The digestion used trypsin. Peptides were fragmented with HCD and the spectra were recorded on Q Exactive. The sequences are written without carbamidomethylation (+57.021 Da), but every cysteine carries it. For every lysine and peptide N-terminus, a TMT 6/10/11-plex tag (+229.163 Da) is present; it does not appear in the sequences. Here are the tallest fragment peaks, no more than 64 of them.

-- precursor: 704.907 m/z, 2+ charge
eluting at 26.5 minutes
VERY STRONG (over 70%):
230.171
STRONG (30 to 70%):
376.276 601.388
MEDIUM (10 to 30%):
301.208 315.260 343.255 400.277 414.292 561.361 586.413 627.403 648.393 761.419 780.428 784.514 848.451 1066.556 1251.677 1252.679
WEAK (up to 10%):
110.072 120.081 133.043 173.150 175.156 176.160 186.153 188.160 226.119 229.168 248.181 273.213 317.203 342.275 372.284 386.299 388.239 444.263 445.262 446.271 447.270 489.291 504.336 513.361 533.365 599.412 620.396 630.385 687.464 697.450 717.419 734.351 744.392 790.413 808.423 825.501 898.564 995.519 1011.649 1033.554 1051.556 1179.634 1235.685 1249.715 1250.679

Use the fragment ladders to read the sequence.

The precursor ion at m/z 704.907 carries charge 2+, so its neutral mass is 1407.799 Da.

The y ions, taken from the C-terminus, build up from water plus a proton (19.018):
y1 376.276: +357.258 = K(+229.16)
y2 504.336: +128.060 = Q
y3 601.388: +97.052 = P
y4 761.419: +160.031 = C(+57.02)
y5 848.451: +87.032 = S
y6 995.519: +147.068 = F
y7 1066.556: +71.037 = A
Remainder from the last y ion to MH+: 342.25 = L/I with the terminal +229.16

Reading the b ions from the N-terminus, with a proton (1.007) as the start:
b1 343.255: +342.248 = L/I with the terminal +229.16
b2 414.292: +71.037 = A
b3 561.361: +147.069 = F
b4 648.393: +87.032 = S
b5 808.423: +160.030 = C(+57.02)
Final b -> MH+ less water: 582.37 = a gap that this step does not resolve

The peptide IAFSCPQK is the match, with a theoretical mass of 1407.795 Da. Caveat: nothing in these steps tells L from I.

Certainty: 0.99
Peak identities: tag ion (230.171) | y3 (601.388) | y1 (376.276) | b2 (414.292) | b1 (343.255) | a1 (315.260) | b3 (561.361) | y7 (1066.556) | a5 (780.428) | y5 (848.451) | b4 (648.393) | y4 (761.419) | b5 (808.423) | y6 (995.519) | a3 (533.365) | a2 (386.299) | internal PQ (226.119) | y2 (504.336) | a4 (620.396) | b4-H2O (630.385) | y4-NH3 (744.392) | b5-H2O (790.413) | imm. F (120.081) | imm. C(cam) (133.043)